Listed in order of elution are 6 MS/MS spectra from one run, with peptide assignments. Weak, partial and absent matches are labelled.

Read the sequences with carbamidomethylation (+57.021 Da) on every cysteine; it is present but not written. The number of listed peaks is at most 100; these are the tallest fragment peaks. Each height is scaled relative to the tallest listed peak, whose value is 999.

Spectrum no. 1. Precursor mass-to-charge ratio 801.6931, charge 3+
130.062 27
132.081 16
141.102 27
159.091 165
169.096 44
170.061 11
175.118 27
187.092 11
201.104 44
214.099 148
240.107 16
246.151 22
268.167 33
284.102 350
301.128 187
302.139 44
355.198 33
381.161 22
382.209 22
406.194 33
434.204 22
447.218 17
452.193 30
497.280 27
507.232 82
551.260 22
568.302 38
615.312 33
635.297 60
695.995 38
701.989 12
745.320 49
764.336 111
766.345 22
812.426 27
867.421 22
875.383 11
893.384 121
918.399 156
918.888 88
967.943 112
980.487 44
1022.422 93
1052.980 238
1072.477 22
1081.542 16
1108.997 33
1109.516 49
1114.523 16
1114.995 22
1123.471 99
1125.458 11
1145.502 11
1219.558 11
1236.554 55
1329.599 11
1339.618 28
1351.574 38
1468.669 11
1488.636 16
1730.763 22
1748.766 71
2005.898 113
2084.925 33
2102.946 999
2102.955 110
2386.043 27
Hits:
#1 WNPAVSPYHDLTEEEQTCAR 0.99
Calculated monoisotopic mass: 2402.0597 Da
Intensity explained: 71%
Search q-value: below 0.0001
Neutral mass: 2402.057 Da
Annotated peaks: 141.10 = int PA-CO | 159.09 = imm. W | 169.10 = int PA | 175.12 = y1 | 268.17 = int PAV | 284.10 = b2-NH3 | 301.13 = b2 | 355.20 = int PAVS | 381.16 = b3-NH3 | 382.21 = int NPAV | 406.19 = y3 | 452.19 = b4-NH3 | 507.23 = y4 | 551.26 = b5-NH3 | 615.31 = int PAVSPY | 635.30 = y5 | 764.34 = y6 | 875.38 = y7-H2O | 893.38 = y7 | 918.40 = y15++ | 967.94 = y16++ | 1022.42 = y8 | 1109.00 = y19++ | 1115.00 = b19++ | 1123.47 = y9 | 1236.55 = y10 | 1351.57 = y11 | 1488.64 = y12 | 1730.76 = y14-H2O | 1748.77 = y14 | 2005.90 = y17 | 2084.93 = y18-H2O | 2102.95 = y18

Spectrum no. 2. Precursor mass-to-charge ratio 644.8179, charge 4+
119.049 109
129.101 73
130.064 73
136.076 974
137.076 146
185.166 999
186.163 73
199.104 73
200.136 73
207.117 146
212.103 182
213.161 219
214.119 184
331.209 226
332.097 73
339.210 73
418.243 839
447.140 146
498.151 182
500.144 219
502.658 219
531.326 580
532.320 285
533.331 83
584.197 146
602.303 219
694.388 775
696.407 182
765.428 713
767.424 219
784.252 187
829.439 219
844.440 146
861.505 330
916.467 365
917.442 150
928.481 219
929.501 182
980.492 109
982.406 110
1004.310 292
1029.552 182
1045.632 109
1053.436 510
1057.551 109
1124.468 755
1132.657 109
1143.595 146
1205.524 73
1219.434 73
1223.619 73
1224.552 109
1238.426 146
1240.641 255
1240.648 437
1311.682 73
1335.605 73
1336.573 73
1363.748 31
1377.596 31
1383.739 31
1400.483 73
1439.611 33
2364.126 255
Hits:
#1 IVSSSEHYGSFAAPNLSNLGFHNK 0.90
Calculated monoisotopic mass: 2575.2455 Da
Intensity explained: 28%
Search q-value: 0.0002
Neutral mass: 2575.242 Da
Annotated peaks: 129.10 = y1-H2O | 136.08 = imm. Y | 185.17 = a2 | 213.16 = b2 | 602.30 = y5 | 829.44 = y7 | 916.47 = y8 | 1029.55 = y9 | 1143.60 = y10 | 1223.62 = y11-NH3 | 1240.64 = y11 | 1311.68 = y12 | 2364.13 = y22

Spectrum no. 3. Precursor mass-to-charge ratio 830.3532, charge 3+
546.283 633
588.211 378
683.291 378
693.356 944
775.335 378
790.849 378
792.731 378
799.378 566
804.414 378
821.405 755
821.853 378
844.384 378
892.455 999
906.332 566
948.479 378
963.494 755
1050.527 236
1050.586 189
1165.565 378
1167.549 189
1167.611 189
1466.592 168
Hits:
#1 MKFDGDDDGLDDDSAAQFEEIR 0.90
Calculated monoisotopic mass: 2488.0336 Da
Intensity explained: 53%
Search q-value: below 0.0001
Neutral mass: 2488.038 Da
Annotated peaks: 546.28 = y4 | 693.36 = y5 | 821.41 = y6 | 892.46 = y7 | 906.33 = b8-H2O | 963.49 = y8 | 1050.53 = y9 | 1165.57 = y10

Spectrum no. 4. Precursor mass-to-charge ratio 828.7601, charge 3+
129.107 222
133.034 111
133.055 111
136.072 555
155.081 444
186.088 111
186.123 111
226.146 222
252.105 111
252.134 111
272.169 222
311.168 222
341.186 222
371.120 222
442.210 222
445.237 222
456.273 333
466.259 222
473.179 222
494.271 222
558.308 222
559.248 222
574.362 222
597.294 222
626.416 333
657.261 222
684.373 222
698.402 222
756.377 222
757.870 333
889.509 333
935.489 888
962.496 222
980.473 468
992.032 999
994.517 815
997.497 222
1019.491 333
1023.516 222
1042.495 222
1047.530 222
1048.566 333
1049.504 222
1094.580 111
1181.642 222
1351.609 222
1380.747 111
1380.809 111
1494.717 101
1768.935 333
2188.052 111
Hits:
#1 DGDTIITETGTSSFGIIQTKFPR 0.90
Calculated monoisotopic mass: 2483.2544 Da
Intensity explained: 27%
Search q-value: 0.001
Neutral mass: 2483.258 Da
Annotated peaks: 272.17 = y2 | 371.12 = b4-H2O | 597.29 = b6-H2O | 889.51 = y7 | 935.49 = y17++ | 992.03 = y18++ | 1048.57 = y19++ | 1380.75 = y12 | 1768.94 = y16

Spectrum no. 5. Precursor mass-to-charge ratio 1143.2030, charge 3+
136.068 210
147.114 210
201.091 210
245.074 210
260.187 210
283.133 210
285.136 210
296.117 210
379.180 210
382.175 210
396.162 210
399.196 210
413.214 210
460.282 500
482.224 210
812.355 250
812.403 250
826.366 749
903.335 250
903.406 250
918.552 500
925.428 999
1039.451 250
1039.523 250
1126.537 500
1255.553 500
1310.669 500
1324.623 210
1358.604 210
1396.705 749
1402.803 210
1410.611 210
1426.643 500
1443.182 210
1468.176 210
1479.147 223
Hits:
#1 HFEPSEVVNSEGNNLSYQSFDEPFTIAELK 0.90
Calculated monoisotopic mass: 3426.5892 Da
Intensity explained: 49%
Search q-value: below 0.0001
Neutral mass: 3426.587 Da
Annotated peaks: 147.11 = y1 | 285.14 = b2 | 396.16 = b3-H2O | 460.28 = y4 | 826.37 = b7 | 918.55 = y8 | 925.43 = b8 | 1126.54 = b10 | 1255.55 = b11 | 1396.71 = y12 | 1426.64 = b13

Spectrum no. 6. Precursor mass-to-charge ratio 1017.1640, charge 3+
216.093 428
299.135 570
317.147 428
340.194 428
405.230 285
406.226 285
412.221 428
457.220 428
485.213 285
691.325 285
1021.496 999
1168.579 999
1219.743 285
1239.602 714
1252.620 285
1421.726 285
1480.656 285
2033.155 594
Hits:
#1 SQTIPANMAPELSVLEEAFTSQNWMVR 0.60
Neutral mass: 3048.470 Da
Annotated peaks: 299.14 = b3-H2O | 317.15 = b3 | 405.23 = y3 | 412.22 = b4-H2O | 1021.50 = y8 | 1168.58 = y9 | 1239.60 = y10 | 1421.73 = b14-H2O | 1480.66 = y12-NH3

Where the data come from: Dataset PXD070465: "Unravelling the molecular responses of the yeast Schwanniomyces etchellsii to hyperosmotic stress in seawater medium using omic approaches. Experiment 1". Recorded for this sample: organism: Schwanniomyces etchellsii; strain: CECT 11406; material: yeast cells. Digestion was done with trypsin. Measurements were performed with TripleTOF 6600+ as the instrument.